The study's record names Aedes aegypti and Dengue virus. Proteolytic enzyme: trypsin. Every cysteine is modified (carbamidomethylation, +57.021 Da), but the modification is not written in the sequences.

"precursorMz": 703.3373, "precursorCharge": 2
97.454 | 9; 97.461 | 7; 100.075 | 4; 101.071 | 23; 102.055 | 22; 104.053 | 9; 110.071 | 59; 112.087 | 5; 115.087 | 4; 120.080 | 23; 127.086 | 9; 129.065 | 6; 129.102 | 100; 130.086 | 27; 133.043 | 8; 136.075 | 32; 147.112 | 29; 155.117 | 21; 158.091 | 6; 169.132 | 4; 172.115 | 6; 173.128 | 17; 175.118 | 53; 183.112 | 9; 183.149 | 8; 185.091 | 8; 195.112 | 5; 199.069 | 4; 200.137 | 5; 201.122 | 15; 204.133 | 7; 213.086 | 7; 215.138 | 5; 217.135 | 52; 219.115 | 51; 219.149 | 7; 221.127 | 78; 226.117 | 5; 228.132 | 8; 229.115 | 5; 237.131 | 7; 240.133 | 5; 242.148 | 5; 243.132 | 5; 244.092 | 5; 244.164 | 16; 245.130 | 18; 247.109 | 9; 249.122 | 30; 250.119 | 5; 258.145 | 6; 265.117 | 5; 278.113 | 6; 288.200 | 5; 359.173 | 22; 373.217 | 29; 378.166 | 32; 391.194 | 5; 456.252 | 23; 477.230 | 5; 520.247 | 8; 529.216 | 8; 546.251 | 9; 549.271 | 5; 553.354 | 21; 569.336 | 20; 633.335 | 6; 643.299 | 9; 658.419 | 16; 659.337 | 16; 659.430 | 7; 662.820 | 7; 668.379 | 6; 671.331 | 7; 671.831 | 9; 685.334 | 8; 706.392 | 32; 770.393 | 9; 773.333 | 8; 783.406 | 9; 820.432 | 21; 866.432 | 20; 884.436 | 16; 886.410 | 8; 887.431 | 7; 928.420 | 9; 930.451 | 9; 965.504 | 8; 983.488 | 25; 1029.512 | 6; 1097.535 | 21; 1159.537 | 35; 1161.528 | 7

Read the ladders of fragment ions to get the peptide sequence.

For precursor m/z 703.3373 and charge 2+: neutral mass 1404.660 Da.

y series | from C-terminus | start H2O + H+ (19.018):
y1 175.118: +156.100 = R
y3 373.217: +198.099 = a gap that could be P + T
y4 520.247: +147.030 = M(+15.99)
y5 633.335: +113.088 = L/I
y6 770.393: +137.058 = H
y7 884.436: +114.043 = N
y9 1161.528: +277.092 = a gap that could be N + Y
Intact peptide (MH+) less the final y ion: 244.14 = a gap that could be F + P, or L/I + M

b fragments, read from the N-terminus, starting with one proton (1.007):
b2 245.130: +244.123 = a gap that could be F + P, or L/I + M
b3 359.173: +114.043 = N
b(n) 773.333: +414.160 = unidentified residues
b(n) 886.410: +113.077 = L/I

b 359.173 plus y 884.436 differs from the neutral mass plus two protons by 163.07 = Y

These steps get as far as {244.123}NYNHLM[Oxidation]{198.099}R, leaving the gaps open. L is written for L/I.

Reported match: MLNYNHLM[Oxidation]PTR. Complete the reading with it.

244.123 = ML (calculated 244.125)
198.099 = PT (calculated 198.100)
Whole peptide: calculated 1404.664 Da, measured 1404.660.

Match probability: 0.99
Fragment ions: 104.053 [Imm-M], 110.071 [Imm-H], 112.087 [Imm-R-NH3], 136.075 [Imm-Y], 158.091 [y1-NH3+], 175.118 [y1+], 217.135 [a2+], 245.130 [b2+], 359.173 [b3+], 373.217 [y3+], 378.166 [b6-H2O++], 391.194 [int LNY], 456.252 [y4-CH4SO+], 520.247 [y4+], 529.216 [int NYNH], 569.336 [y5-CH4SO+], 633.335 [y5+], 671.331 [precursor-CH4SO++], 671.831 [precursor-CH4SO++ isotope], 706.392 [y6-CH4SO+], 770.393 [y6+], 773.333 [b6+], 820.432 [y7-CH4SO+], 866.432 [y7-H2O+], 884.436 [y7+], 886.410 [b7+], 1097.535 [y9-CH4SO+], 1161.528 [y9+]